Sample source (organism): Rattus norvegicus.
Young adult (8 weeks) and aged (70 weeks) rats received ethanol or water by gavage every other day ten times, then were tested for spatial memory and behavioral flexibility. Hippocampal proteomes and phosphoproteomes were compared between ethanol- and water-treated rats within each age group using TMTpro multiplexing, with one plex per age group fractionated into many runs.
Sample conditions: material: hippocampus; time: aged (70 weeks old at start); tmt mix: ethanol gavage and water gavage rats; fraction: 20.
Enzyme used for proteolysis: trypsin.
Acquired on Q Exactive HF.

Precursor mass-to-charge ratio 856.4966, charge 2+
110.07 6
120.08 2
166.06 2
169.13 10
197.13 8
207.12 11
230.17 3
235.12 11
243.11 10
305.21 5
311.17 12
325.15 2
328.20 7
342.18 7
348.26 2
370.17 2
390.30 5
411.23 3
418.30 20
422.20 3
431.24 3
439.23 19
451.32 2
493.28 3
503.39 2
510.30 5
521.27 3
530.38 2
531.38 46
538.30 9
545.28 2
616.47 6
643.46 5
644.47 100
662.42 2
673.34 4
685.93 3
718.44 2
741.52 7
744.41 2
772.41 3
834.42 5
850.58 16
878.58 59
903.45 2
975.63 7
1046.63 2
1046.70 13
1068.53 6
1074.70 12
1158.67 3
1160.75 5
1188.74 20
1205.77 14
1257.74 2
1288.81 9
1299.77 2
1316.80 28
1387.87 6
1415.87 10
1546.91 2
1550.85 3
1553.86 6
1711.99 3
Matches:
#1 (tmtpro)-LLIPHPVNQVMF (confidence 0.99)
Mods: a TMTpro tag on the N-terminus; Molecular formula: C75[13C]7H131N17[15N]2O18S; Monoisotopic mass: 1710.9816 Da; Precursor error: -1.7 ppm; Backbone bonds with an ion: 11 of 11; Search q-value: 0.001; Taxon: Rattus norvegicus; Neutral mass: 1710.979 Da; Residues whose order the peaks leave open: none
Fragment matches: imm. H = 110.07, imm. F = 120.08, PV-CO internal = 169.13, PV internal = 197.13, PH-CO internal = 207.12, PH internal = 235.12, NQ internal = 243.11, tag ion = 305.21, PVN internal = 311.17, VNQ internal = 342.18, a1 = 390.30, b1 = 418.30, PHPV internal = 431.24, PVNQ internal = 439.23, a2 = 503.39, b2 = 531.38, PVNQV internal = 538.30, PHPVN internal = 545.28, a3 = 616.47, b3 = 644.47, PHPVNQ internal = 673.34, b4 = 741.52, y7 = 834.42, a5 = 850.58, b5 = 878.58, b6 = 975.63, a7 = 1046.70, y9 = 1068.53, b7 = 1074.70, a8 = 1160.75, b8 = 1188.74, a9 = 1288.81, b9-NH3 = 1299.77, b9 = 1316.80, a10 = 1387.87, b10 = 1415.87, b11 = 1546.91, prec = 1711.99